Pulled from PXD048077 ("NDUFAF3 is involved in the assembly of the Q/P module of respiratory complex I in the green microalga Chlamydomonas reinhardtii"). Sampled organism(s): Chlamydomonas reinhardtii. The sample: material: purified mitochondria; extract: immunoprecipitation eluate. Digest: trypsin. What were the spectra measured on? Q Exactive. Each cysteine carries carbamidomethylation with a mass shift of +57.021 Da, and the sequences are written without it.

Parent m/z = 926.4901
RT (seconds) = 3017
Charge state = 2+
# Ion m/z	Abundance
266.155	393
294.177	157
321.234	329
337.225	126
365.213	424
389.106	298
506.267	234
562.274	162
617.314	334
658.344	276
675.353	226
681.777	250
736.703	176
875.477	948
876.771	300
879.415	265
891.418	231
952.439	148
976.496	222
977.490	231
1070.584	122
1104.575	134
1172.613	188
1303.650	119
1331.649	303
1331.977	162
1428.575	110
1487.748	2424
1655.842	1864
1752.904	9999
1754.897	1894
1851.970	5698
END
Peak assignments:
562.274 → y5
675.353 → y6 +L
875.477 → y8 +SL
1303.650 → y12
1487.748 → y14 +PS
1655.842 → y16 +PA
1752.904 → y17 +P
294.177 → b3 +VPP
365.213 → b4 +A
977.490 → b10
658.344 → y6-NH3
Peptide call: VPPAPSAELDSLLGGCLR
Conf.: high, 90%
Lower-ranked matches: none close
Modified residues: only the fixed ones; Elemental formula: C80H134N22O26S; Theoretical neutral mass: 1850.9560 Da; Precursor error: +5.2 ppm; Intensity explained: 59%; Bond coverage: 8 of 17; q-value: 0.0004